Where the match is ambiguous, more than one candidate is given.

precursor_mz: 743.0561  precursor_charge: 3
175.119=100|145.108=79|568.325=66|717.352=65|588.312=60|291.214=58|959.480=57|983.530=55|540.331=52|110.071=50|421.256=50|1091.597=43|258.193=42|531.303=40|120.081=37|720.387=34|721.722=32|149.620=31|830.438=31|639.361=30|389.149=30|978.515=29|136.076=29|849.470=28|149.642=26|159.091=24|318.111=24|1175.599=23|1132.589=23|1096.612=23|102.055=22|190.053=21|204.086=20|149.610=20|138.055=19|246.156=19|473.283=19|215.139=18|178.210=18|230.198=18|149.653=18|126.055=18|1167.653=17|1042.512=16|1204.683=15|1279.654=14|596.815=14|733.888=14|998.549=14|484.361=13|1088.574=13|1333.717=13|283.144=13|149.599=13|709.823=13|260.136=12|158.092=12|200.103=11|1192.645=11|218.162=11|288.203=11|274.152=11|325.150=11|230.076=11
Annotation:
175.119 → y1
1042.512 → y7
246.156 → b1
473.283 → b3
588.312 → b4
717.352 → b5
830.438 → b6
959.480 → b7
158.092 → y1-NH3
849.470 → y6-CH4SO
978.515 → y7-CH4SO
1091.597 → y8-CH4SO
1204.683 → y9-CH4SO
1333.717 → y10-CH4SO
218.162 → a1
721.722 → prec-CH4SO^3
102.055 → E immonium
120.081 → F immonium
145.108 → cleaved tag
Best match: (+144.10)-TLNDELEIIEGM(+15.99)K(+144.10)FDR
Probability: 0.99
Elemental formula: C91[13C]6H159N23[15N]2O32S | Calculated mass: 2226.1446 Da | Intensity explained: 39% | Backbone bonds with an ion: 8 of 15 | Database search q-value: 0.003 | Protein's organism: Mus musculus

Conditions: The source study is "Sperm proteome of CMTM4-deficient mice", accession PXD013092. The material is from Mus musculus. The digesting enzyme was trypsin. Acquired on Q Exactive.